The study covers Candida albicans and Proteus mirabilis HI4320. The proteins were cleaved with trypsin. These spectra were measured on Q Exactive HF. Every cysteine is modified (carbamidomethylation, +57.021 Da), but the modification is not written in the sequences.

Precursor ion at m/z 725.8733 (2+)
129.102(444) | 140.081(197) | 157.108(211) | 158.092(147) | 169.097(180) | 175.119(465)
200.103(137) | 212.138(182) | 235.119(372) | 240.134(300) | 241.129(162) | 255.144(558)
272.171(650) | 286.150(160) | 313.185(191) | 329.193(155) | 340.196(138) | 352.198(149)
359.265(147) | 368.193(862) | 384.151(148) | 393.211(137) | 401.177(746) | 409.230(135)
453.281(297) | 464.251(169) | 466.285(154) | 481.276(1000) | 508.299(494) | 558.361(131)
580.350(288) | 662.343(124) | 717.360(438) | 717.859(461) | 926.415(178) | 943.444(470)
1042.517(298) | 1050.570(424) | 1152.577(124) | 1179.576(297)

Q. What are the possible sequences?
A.
- REDAQTIEVHPR, probability 99%

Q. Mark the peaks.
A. b3 = 401.177 | y2 = 272.171 | y2-NH3 = 255.144 | y4 = 508.299 | b8 = 943.444 | y1 = 175.119 | precursor-NH3²⁺ iso1 = 717.859 | precursor-NH3²⁺ = 717.360 | y9 = 1050.570 | int. HP = 235.119 | b9 = 1042.517 | b10 = 1179.576 | y1-H2O = 157.108 | b8-NH3 = 926.415 | b2 = 286.150 | b3-NH3 = 384.151 | y1-NH3 = 158.092 | int. AQ = 200.103 | y3 = 409.230